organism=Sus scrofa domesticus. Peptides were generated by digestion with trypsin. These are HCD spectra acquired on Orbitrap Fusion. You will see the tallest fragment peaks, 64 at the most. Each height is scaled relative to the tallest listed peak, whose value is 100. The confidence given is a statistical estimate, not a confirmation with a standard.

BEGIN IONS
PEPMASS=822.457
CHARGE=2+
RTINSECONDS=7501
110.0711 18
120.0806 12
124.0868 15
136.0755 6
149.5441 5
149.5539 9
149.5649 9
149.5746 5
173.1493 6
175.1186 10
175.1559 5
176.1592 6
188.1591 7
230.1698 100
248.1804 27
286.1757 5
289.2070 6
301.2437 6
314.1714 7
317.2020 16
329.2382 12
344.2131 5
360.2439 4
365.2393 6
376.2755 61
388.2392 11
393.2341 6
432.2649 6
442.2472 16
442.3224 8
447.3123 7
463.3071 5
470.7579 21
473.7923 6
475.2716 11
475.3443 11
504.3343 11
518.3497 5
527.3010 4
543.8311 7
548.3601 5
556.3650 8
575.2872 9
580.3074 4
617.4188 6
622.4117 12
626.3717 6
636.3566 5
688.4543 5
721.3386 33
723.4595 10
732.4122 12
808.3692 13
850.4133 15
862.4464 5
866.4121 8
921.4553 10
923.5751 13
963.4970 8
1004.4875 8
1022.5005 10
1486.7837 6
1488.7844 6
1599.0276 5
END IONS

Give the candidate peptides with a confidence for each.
{"(+229.16)-SASMDSLTFVK(+229.16)": "99%"}

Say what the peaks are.
376.2755 is y1; 475.3443 is y2; 622.4117 is y3; 723.4595 is y4; 923.5751 is y6; 317.2020 is b1; 388.2392 is b2; 475.2716 is b3; 721.3386 is b5; 808.3692 is b6; 921.4553 is b7; 1022.5005 is b8; 1004.4875 is b8-18; 289.2070 is a1; 360.2439 is a2; 120.0806 is F immonium; 230.1698 is tag ion

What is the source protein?
Carnitine O-acetyltransferase (CRAT, A0A287A2X3), residues 589 to 599 (not unique: other genes encoding it, 15).